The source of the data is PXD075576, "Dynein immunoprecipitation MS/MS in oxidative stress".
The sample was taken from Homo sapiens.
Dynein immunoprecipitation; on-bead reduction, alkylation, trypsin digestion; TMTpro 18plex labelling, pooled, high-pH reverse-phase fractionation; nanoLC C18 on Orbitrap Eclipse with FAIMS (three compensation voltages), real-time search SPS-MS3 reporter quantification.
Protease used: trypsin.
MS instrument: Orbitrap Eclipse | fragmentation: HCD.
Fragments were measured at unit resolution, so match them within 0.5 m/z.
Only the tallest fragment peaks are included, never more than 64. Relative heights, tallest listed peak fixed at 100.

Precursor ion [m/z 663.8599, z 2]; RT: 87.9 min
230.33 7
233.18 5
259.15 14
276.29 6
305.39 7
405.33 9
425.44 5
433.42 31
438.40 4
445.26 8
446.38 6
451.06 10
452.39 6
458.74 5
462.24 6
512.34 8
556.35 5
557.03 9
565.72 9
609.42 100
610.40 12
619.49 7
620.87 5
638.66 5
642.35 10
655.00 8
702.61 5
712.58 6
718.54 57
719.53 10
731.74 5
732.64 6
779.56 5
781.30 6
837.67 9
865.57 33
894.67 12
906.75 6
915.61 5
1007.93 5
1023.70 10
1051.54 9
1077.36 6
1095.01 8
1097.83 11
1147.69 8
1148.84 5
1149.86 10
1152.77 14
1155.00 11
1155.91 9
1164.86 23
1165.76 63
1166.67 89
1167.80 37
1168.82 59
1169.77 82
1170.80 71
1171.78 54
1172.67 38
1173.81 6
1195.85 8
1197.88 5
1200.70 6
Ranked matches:
#1 [TMTpro]-QLGDFWTR 99%
Mods: a TMTpro tag on the N-terminus | Formula: C55[13C]7H92N14[15N]2O16 | Mass error: -0.0 ppm | Explained intensity: 30% | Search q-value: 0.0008 | Source protein: Laminin subunit beta-3 (LAMB3, Q13751) | Protein positions: 1035-1042
Marked peaks: 276.29 [y2], 305.39 [y4++], 405.33 [a1], 433.42 [b1], 445.26 [y3-NH3], 462.24 [y3], 609.42 [y4], 610.40 [y4 isotope], 655.00 [p-H2O++], 718.54 [b4], 719.53 [b4 isotope], 865.57 [b5], 894.67 [y7], 1023.70 [a6], 1051.54 [b6], 1152.77 [b7]